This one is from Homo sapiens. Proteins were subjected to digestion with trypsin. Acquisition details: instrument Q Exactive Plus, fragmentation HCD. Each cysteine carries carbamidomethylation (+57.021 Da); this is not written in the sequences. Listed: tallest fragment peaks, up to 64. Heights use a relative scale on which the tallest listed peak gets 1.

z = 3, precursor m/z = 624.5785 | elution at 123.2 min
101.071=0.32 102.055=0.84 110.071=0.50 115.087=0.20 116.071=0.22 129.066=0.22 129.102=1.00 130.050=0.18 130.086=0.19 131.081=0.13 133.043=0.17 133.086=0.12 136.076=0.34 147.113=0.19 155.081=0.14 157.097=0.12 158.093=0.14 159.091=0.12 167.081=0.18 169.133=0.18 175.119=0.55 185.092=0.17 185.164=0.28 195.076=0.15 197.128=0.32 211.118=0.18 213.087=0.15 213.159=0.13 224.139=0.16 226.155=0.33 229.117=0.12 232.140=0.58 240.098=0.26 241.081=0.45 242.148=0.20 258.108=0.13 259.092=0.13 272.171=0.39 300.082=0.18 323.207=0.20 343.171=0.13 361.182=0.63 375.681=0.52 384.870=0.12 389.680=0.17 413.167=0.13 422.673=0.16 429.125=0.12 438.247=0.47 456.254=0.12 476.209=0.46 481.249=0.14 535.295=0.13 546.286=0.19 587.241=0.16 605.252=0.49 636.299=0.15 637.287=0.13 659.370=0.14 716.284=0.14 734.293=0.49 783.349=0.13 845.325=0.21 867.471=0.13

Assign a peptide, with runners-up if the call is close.
  QLLDS(ph)DEEQEEDEGR, probability 99%

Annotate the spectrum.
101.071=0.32 [a1] 102.055=0.84 [E immonium] 110.071=0.50 [?] 115.087=0.20 [?] 116.071=0.22 [?] 129.066=0.22 [?] 129.102=1.00 [?] 130.050=0.18 [?] 130.086=0.19 [?] 131.081=0.13 [?] 133.043=0.17 [?] 133.086=0.12 [?] 136.076=0.34 [?] 147.113=0.19 [?] 155.081=0.14 [?] 157.097=0.12 [?] 158.093=0.14 [y1-NH3] 159.091=0.12 [?] 167.081=0.18 [?] 169.133=0.18 [?] 175.119=0.55 [y1] 185.092=0.17 [?] 185.164=0.28 [?] 195.076=0.15 [?] 197.128=0.32 [?] 211.118=0.18 [?] 213.087=0.15 [?] 213.159=0.13 [?] 224.139=0.16 [b2-H2O] 226.155=0.33 [?] 229.117=0.12 [?] 232.140=0.58 [y2] 240.098=0.26 [?] 241.081=0.45 [?] 242.148=0.20 [b2] 258.108=0.13 [?] 259.092=0.13 [?] 272.171=0.39 [?] 300.082=0.18 [?] 323.207=0.20 [?] 343.171=0.13 [y3-H2O] 361.182=0.63 [y3] 375.681=0.52 [?] 384.870=0.12 [?] 389.680=0.17 [?] 413.167=0.13 [?] 422.673=0.16 [y7-H2O 2+] 429.125=0.12 [?] 438.247=0.47 [?] 456.254=0.12 [?] 476.209=0.46 [y4] 481.249=0.14 [?] 535.295=0.13 [?] 546.286=0.19 [?] 587.241=0.16 [y5-H2O] 605.252=0.49 [y5] 636.299=0.15 [?] 637.287=0.13 [?] 659.370=0.14 [?] 716.284=0.14 [y6-H2O] 734.293=0.49 [y6] 783.349=0.13 [b7-H3PO4] 845.325=0.21 [y7-NH3] 867.471=0.13 [?]

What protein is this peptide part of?
Protein timeless homolog (TIMELESS, Q9UNS1), residues 1169 to 1183.

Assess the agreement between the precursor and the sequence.
Using the theoretical m/z of 624.5775, one obtains an error of +1.7 ppm.